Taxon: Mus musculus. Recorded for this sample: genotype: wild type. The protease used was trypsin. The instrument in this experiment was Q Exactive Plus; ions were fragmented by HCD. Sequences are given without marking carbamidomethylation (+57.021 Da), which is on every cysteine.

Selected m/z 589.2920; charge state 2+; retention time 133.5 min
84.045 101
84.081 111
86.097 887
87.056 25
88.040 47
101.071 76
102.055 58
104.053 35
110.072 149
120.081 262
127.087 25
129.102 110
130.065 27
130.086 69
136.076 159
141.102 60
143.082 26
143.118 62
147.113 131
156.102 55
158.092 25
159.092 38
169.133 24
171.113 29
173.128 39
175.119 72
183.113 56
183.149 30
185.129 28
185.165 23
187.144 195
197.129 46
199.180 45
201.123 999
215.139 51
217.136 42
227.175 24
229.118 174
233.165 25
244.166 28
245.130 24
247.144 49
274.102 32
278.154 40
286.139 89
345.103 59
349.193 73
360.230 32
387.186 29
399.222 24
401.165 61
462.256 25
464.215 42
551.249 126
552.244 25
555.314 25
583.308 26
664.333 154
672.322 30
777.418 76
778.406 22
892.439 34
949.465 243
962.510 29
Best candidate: DIGN[Deamidated]IISDAMK, probability 99%
Modifications: deamidation on N4; Theoretical neutral mass: 1176.5696 Da; Error: -0.2 ppm; Backbone bonds with an ion: 9 of 10; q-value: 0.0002; Protein match: 60 kDa heat shock protein, mitochondrial (Hspd1, P63038); Residues: 181-191; Taxon: Mus musculus; Neutral mass: 1176.569 Da
What each peak is:
  84.081 immonium K-NH3
  86.097 immonium L/I
  88.040 a1
  104.053 immonium M
  129.102 y1-H2O
  130.086 y1-NH3
  143.118 internal IG-CO
  147.113 y1
  171.113 internal IG
  199.180 internal II-CO
  201.123 a2
  227.175 internal II
  229.118 b2
  274.102 internal SDA
  278.154 y2
  286.139 b3
  349.193 y3
  387.186 internal ISDA
  399.222 internal IGN[Deamidated]I
  401.165 b4
  464.215 y4
  551.249 y5
  664.333 y6
  777.418 y7
  892.439 y8
  949.465 y9